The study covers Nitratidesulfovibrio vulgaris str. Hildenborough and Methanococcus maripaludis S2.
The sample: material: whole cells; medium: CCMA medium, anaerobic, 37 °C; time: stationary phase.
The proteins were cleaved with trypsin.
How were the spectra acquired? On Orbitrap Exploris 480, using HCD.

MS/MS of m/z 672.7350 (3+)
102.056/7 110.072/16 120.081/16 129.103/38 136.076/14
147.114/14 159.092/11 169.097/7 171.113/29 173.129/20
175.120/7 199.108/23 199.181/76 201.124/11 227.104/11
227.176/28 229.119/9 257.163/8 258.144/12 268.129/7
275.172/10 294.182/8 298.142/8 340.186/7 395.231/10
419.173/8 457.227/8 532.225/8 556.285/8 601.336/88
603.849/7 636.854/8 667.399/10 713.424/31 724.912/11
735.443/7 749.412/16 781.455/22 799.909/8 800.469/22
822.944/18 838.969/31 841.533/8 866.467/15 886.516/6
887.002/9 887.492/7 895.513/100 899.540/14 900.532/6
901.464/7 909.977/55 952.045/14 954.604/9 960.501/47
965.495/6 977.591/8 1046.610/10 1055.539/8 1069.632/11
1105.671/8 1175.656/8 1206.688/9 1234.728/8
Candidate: LILDLDVEKNKLNITFK, probability 99%
Modifications: none
Formula: C93H158N22O27
Theoretical neutral mass: 2015.1667 Da
Mass error: +8.2 ppm
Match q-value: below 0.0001
From protein: DNA polymerase sliding clamp (pcn, Q6LWJ8)
Residues: 86-102
Residues whose order the peaks leave open: N10-K11, L12-I14
Peak identities: 147.114 y1 +K, 294.182 y2 +F, 395.231 y3 +T, 735.443 y6 +LNI, 977.591 y8 +NK, 1105.671 y9 +K, 1234.728 y10 +E, 667.399 y11++ +V, 724.912 y12++ +D, 781.455 y13++ +L, 838.969 y14++ +D, 895.513 y15++ +L, 952.045 y16++ +I, 227.176 b2 +LI, 129.103 y1-H2O, 887.002 y15-NH3++, 199.181 a2, 102.056 imm E, 120.081 imm F
Likely interfering peptide: APEFVEGVINLR, charge 2, m/z 672.37; its peaks: 169.097 b2, 175.120 y1, 298.142 b3, 800.469 y7, 899.540 y8, 1046.610 y9